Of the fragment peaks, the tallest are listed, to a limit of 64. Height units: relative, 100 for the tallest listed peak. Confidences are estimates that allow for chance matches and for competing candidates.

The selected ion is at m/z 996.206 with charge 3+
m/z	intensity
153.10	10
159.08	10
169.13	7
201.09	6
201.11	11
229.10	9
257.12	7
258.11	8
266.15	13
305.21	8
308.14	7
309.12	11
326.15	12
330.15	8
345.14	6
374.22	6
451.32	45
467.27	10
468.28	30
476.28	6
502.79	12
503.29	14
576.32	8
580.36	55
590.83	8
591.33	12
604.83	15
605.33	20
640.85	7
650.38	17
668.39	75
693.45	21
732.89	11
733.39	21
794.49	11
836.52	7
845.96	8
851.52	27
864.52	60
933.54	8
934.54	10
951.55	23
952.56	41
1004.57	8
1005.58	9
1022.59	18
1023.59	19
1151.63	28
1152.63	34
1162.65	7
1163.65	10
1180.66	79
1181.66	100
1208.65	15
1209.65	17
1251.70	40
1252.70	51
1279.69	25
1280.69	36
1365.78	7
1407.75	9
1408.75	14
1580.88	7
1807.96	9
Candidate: [+304.2071]-YLSPVSAEGAQGGTIAPMTGTIEK[+304.2071] (prob. 0.99)
Molecular formula: C119[13C]14H218N28[15N]4O42S | Theoretical neutral mass: 2985.5978 Da | Matched intensity: 81% | Source protein: Methylcrotonoyl-CoA carboxylase subunit alpha, mitochondrial (Mccc1, Q99MR8) | Protein positions: 632-655 | Residues whose order the peaks leave open: L2-S3, P4-V5, G12-I15, P17-M18
Ions assigned: 159.08 is int. SA, 201.09 is int. AE, 201.11 is int. PM-CO, 229.10 is int. PM, 257.12 is int. GAQ, 258.11 is int. AEG, 305.21 is cleaved tag, 330.15 is int. PMT, 345.14 is int. SAEG, 451.32 is y1, 468.28 is b1, 580.36 is y2, 590.83 is y8 2+, 650.38 is b3-H2O, 668.39 is b3, 693.45 is y3, 794.49 is y4, 836.52 is a5, 845.96 is y14-NH3 2+, 851.52 is y5, 864.52 is b5, 933.54 is b6-H2O, 951.55 is b6, 952.56 is y6, 1004.57 is b7-H2O, 1005.58 is b7-H2O 13C, 1022.59 is b7, 1023.59 is b7 13C, 1151.63 is b8, 1152.63 is b8 13C, 1162.65 is y8-H2O, 1163.65 is y8-H2O 13C, 1180.66 is y8, 1181.66 is y8 13C, 1208.65 is b9, 1209.65 is b9 13C, 1251.70 is y9, 1252.70 is y9 13C, 1279.69 is b10, 1280.69 is b10 13C, 1407.75 is b11, 1408.75 is b11 13C

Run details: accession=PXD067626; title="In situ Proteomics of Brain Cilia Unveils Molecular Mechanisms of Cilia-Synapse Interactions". The analysed material came from Mus musculus. The protein sample was treated with trypsin for digestion. Fragmentation: HCD.